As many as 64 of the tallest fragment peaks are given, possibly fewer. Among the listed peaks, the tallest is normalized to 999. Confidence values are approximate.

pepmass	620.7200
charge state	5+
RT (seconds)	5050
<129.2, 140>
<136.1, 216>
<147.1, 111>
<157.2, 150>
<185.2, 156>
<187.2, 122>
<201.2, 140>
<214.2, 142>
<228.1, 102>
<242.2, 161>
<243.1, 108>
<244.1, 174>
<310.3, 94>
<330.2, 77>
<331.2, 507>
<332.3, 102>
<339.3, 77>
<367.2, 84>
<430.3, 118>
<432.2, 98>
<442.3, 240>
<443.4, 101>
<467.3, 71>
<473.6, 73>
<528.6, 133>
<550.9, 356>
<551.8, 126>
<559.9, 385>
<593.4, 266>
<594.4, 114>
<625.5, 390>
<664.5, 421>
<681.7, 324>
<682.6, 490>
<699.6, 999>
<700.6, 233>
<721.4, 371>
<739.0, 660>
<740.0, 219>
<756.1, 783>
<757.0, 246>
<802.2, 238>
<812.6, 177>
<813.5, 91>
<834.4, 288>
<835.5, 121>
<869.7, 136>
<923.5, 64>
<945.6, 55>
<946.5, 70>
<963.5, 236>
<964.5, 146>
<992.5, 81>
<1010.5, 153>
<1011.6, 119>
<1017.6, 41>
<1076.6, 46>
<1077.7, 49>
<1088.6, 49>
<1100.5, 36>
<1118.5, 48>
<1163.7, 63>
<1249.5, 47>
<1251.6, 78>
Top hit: TSGHDHPDVATMLNILALVYRDQNKYK
Assignment confidence: very likely, 90%
Not ruled out: n/a
Modified residues: none; Monoisotopic mass: 3098.5608 Da; Precursor error: +0.9 ppm; Matched intensity: 40%; Bond coverage: 10 of 26; Measured neutral mass: 3098.564 Da
Ions assigned:
m/z 129.2: y1-H2O
m/z 136.1: Y immonium
m/z 147.1: y1
m/z 228.1: b3-H2O
m/z 310.3: y2
m/z 473.6: b9^2
m/z 559.9: b11^2
m/z 625.5: b12^2
m/z 681.7: b13^2
m/z 699.6: y11^2
m/z 739.0: b14^2
m/z 756.1: y12^2
m/z 812.6: y13^2
m/z 869.7: y14^2
m/z 946.5: b9
m/z 1017.6: b10
m/z 1077.7: y18^2
m/z 1100.5: b11-H2O
m/z 1118.5: b11
m/z 1249.5: b12

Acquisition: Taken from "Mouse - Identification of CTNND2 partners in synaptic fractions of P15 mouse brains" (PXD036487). The specimen is from Mus musculus. Sample conditions: strain: Swiss; material: brain synaptic membrane fraction; time: postnatal day 15. The sample was digested using trypsin. Which instrument and fragmentation? Orbitrap Fusion and HCD. Expect fragment mass errors of up to 0.5 m/z.